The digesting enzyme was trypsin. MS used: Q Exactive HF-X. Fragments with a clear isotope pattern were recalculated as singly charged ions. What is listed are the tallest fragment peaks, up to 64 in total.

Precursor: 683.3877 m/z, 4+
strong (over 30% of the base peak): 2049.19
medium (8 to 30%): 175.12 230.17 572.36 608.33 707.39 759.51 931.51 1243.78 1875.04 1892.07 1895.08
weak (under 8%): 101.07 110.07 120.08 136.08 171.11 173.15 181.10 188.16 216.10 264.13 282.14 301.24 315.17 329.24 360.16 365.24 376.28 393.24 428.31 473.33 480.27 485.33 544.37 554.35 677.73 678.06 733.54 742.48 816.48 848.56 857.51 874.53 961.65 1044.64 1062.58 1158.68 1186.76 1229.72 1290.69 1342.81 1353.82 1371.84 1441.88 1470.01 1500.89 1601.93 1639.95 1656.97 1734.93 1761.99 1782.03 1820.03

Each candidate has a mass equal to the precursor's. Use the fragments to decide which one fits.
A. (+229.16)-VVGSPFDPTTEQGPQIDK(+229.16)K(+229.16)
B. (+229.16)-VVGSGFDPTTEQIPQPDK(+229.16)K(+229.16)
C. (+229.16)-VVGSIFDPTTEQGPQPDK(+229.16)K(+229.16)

A
b and y ions matched to peaks: 15 for A, 7 for B and 7 for C.

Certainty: high, 99%
Annotated peaks:
* 101.07 = imm Q
* 120.08 = imm F
* 230.17 = cleaved tag
* 301.24 = a1
* 329.24 = b1
* 360.16 = internal-PFD
* 376.28 = y1
* 428.31 = b2
* 485.33 = b3
* 544.37 = a4
* 554.35 = b4-H2O
* 572.36 = b4
* 733.54 = y2
* 816.48 = b6
* 848.56 = y3
* 931.51 = b7
* 961.65 = y4
* 1186.76 = y6
* 1243.78 = y7
* 1353.82 = y8-H2O
* 1371.84 = y8
* 1500.89 = y9
* 1601.93 = y10
* 1782.03 = y12-H2O